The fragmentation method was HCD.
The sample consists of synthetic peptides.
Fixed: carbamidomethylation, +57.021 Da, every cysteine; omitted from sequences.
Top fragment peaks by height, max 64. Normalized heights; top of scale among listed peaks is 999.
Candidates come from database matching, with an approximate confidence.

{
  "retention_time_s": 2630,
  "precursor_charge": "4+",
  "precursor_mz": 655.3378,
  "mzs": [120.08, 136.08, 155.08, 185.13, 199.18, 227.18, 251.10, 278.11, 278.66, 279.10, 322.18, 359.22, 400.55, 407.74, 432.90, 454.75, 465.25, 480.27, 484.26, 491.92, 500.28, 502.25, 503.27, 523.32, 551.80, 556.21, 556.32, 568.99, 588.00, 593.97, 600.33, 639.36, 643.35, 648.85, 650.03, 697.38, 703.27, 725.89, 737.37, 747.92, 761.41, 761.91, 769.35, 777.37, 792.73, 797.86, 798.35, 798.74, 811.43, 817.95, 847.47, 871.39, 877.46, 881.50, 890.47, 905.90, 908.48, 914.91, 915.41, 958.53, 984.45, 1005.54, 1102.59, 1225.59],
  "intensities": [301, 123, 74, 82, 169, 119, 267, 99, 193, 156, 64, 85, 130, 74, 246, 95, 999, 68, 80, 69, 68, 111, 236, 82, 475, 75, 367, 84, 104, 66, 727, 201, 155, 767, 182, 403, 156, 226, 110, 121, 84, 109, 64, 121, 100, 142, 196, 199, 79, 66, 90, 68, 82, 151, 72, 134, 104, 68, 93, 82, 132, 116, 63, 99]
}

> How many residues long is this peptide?
Residues: 24.

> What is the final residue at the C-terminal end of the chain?
Arginine, written R.

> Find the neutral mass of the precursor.
Neutral mass = 4 × (m/z − 1.00728) = 2617.322 Da.

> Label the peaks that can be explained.
480.27 -> y4; 811.43 -> y7 +PPH; 908.48 -> y8 +P; 454.75 -> y8(2+); 1005.54 -> y9 +P; 503.27 -> y9(2+); 1102.59 -> y10 +P; 551.80 -> y10(2+); 600.33 -> y11(2+) +P; 400.55 -> y11(3+); 648.85 -> y12(2+) +P; 432.90 -> y12(3+); 697.38 -> y13(2+) +P; 465.25 -> y13(3+); 725.89 -> y14(2+) +G; 484.26 -> y14(3+); 761.41 -> y15(2+) +A; 817.95 -> y16(2+) +L; 958.53 -> y19(2+) +PLA; 639.36 -> y19(3+); 279.10 -> b2 +DY; 556.21 -> b4 +YN; 703.27 -> b5 +F; 984.45 -> b8 +PLA; 1225.59 -> b11 +LAG; 251.10 -> a2; 155.08 -> internal GP; 185.13 -> internal LA; 278.11 -> internal YN; 523.32 -> internal PLALAG; 120.08 -> imm F; 136.08 -> imm Y; 761.91 -> y15(2+) isotope

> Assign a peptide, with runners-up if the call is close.
DYYNFPLALAGPPPPPPPPHPHAR (prob. 0.99)

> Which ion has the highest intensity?
The ion observed at m/z 465.25 is y13(3+). It represents the last 13 residues (PPPPPPPPHPHAR), charge 3+.

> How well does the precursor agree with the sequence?
The theoretical value, m/z 655.3380, yields a relative error of -0.4 ppm.

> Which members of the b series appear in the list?
b2, b4, b5, b8 and b11.